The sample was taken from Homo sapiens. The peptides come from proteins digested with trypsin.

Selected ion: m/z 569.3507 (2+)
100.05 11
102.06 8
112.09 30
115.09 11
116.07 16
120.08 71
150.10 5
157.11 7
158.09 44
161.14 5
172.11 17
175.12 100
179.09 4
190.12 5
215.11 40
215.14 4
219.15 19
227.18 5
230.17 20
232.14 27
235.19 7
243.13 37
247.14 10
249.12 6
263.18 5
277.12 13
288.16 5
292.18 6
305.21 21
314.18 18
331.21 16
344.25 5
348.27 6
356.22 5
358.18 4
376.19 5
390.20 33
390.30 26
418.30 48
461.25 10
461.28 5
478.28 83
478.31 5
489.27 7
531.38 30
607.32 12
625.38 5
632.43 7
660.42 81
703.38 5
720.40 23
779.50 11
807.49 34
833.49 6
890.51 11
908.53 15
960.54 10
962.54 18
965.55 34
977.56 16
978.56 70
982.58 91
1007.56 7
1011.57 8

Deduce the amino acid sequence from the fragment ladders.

From precursor m/z 569.3507 and charge 2+, the neutral mass comes to 1136.687 Da.

y ladder from the C-terminus, baseline water + proton = 19.018:
y1 175.12: +156.10 = R
y2 232.14: +57.02 = G
y3 331.21: +99.07 = V
y4 478.28: +147.07 = F
y5 607.32: +129.04 = E
y6 720.40: +113.08 = L/I
Beyond the last y ion, up to the whole peptide (MH+): 417.29 = L/I with the terminal +304.21

b-ion ladder, read starting at the N-terminus, from a single proton (1.007):
b1 418.30: +417.29 = L/I with the terminal +304.21
b2 531.38: +113.08 = L/I
b3 660.42: +129.04 = E
b4 807.49: +147.07 = F
Delta mass, final b ion to full peptide (MH+ minus water): 312.19 = a gap consistent with R + R

The matching peptide is [TMTpro]-ILEFVGR; 1136.688 Da is its calculated mass. Note that the steps do not separate L from I.

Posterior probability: 99%
Assigned peaks:
  175.12 y1
  478.28 y4
  660.42 b3
  120.08 imm F
  418.30 b1
  158.09 y1-17
  215.11 y2-17
  243.13 internal LE
  807.49 b4
  390.20 internal LEF
  531.38 b2
  112.09 imm R-17
  232.14 y2
  390.30 a1
  720.40 y6
  305.21 intact tag
  219.15 internal FV-28
  314.18 y3-17
  331.21 y3
  277.12 internal EF
  607.32 y5
  779.50 a4
  247.14 internal FV
  461.25 y4-17
  102.06 imm E
  632.43 a3
  489.27 internal LEFV
  157.11 y1-18
  249.12 internal EF-28
  376.19 internal EFV
  703.38 y6-17
  215.14 internal LE-28
  358.18 internal EFV-18